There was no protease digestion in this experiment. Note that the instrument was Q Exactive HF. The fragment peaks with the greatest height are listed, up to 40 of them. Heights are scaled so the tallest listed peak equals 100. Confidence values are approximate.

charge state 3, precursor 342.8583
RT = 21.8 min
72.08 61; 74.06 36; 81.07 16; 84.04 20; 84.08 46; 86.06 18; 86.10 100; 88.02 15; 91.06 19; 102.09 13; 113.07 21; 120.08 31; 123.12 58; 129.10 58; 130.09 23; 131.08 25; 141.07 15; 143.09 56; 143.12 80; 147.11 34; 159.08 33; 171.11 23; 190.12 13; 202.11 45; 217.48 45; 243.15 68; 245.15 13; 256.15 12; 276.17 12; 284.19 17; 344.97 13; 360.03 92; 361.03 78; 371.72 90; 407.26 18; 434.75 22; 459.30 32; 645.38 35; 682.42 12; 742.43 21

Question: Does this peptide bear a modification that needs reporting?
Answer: None to report.

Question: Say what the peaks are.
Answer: 147.11 -> y1, 74.06 -> y1(2+), 407.26 -> y3, 682.42 -> y5, 434.75 -> y7(2+), 159.08 -> b2, 129.10 -> y1-H2O, 130.09 -> y1-NH3, 141.07 -> b2-H2O, 131.08 -> a2, 84.04 -> Imm-E-H2O, 84.08 -> Imm-K-NH3, 86.10 -> Imm-L/I, 120.08 -> Imm-F

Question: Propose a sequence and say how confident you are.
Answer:
#1 GTGEFKFLK (prob. 95%)